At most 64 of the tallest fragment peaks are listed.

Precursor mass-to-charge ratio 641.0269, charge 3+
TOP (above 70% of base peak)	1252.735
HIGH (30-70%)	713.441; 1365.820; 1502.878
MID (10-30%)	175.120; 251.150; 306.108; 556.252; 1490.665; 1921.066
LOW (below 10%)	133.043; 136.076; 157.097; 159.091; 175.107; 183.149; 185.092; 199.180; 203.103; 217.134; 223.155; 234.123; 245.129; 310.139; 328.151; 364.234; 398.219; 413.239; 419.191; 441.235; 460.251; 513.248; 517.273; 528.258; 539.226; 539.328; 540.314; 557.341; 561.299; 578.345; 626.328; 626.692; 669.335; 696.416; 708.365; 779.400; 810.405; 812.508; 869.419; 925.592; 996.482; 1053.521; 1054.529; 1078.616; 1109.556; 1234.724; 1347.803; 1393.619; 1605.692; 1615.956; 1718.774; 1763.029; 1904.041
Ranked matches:
#1 [+43.0058]-DFLHLPTEIVPATLRR | 0.85
Modified residues: carbamylation on the N-terminus
Precursor error: +0.4 ppm
Backbone bonds with an ion: 10 of 15
Protein: Plectin/eS10 N-terminal domain-containing protein (NEMVEDRAFT_v1g239161, A7RLM9)
Position in protein: 79-94
Species: Nematostella vectensis
Neutral mass: 1920.059 Da
Residues the ladder does not order: T7-E8, P11-R15
Labelled peaks:
| m/z | ion |
|---|---|
| 175.120 | y1+ |
| 223.155 | int(LH-CO) |
| 251.150 | int(LH) |
| 306.108 | b2+ |
| 310.139 | int(PTE-H2O) |
| 328.151 | int(PTE) |
| 364.234 | int(LHL) |
| 398.219 | int(FLH) |
| 419.191 | b3+ |
| 441.235 | int(LPTE) |
| 528.258 | a4+ |
| 539.328 | y14+++ |
| 556.252 | b4+ |
| 578.345 | y10++ |
| 669.335 | b5+ |
| 696.416 | y6-NH3+ |
| 713.441 | y6+ |
| 812.508 | y7+ |
| 925.592 | y8+ |
| 996.482 | b8+ |
| 1109.556 | b9+ |
| 1234.724 | y11-H2O+ |
| 1252.735 | y11+ |
| 1347.803 | y12-H2O+ |
| 1365.820 | y12+ |
| 1502.878 | y13+ |
| 1615.956 | y14+ |
| 1763.029 | y15+ |
| 1921.066 | p+ |

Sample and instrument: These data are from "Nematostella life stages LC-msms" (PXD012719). This one is from Nematostella vectensis. Proteins were digested with trypsin. MS instrument: Q Exactive. Processing: isotope clusters collapsed and converted to charge 1; other peaks left as measured.